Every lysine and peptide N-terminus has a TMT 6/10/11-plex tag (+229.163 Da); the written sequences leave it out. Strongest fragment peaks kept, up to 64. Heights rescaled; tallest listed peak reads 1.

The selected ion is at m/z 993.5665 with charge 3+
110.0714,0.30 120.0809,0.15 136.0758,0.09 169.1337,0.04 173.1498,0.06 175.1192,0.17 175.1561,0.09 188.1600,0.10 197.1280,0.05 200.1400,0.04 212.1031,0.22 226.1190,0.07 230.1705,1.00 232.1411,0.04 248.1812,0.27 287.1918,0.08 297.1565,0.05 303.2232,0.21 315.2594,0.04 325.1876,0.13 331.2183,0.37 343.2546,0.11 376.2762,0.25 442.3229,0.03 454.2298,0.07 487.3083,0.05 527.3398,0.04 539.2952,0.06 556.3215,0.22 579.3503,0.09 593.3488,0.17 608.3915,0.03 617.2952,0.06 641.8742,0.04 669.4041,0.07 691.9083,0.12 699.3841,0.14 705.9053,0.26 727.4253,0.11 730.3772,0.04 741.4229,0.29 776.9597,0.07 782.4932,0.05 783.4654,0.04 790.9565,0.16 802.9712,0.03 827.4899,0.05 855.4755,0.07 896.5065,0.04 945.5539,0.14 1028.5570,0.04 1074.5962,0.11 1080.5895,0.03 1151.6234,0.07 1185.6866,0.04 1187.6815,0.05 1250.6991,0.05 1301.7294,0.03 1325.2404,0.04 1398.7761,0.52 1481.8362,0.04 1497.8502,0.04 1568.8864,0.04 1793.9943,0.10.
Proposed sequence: TPVGDKEPQAVPNIEYLLPNIGR (99%)
Elemental formula: C129[13C]8H222N32[15N]2O39; Backbone bonds with an ion: 17 of 22; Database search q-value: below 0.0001; Source protein: Rho GTPase-activating protein 23 (ARHGAP23, Q9P227); Position in protein: 1107-1129; Protein's organism: Homo sapiens; Measured neutral mass: 2977.678 Da; Residues the ladder does not order: P2-V3, G4-D5, K6-E7, P19-I21
Fragment annotation:
immonium Y 136.0758
internal PV-CO 169.1337
y1 175.1192
internal PV 197.1280
internal PN 212.1031
internal PQ 226.1190
cleaved tag 230.1705
y2 232.1411
internal PQA 297.1565
a1 303.2232
internal PNI 325.1876
b1 331.2183
internal PNIE 454.2298
internal KE 487.3083
b3 527.3398
y5-NH3 539.2952
y5 556.3215
b7²⁺ 593.3488
internal PNIEY 617.2952
b8²⁺ 641.8742
y6 669.4041
b5 699.3841
b9²⁺ 705.9053
internal PNIEYL 730.3772
b10²⁺ 741.4229
y7 782.4932
b11²⁺ 790.9565
internal PVGDKE 855.4755
b13²⁺ 896.5065
y8 945.5539
y9 1074.5962
b7 1185.6866
y10 1187.6815
y11 1301.7294
y12 1398.7761
b10 1481.8362
y13 1497.8502
y14 1568.8864
y16 1793.9943

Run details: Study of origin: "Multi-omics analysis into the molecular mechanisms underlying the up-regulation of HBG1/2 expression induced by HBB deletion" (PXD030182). This one is from Homo sapiens. The sample: strain: HUDEP2; material: cells; mixed conditions: wild type and HBB knockout. Proteins were digested with trypsin. The fragmentation method was HCD, and the measurements were made on LTQ Orbitrap.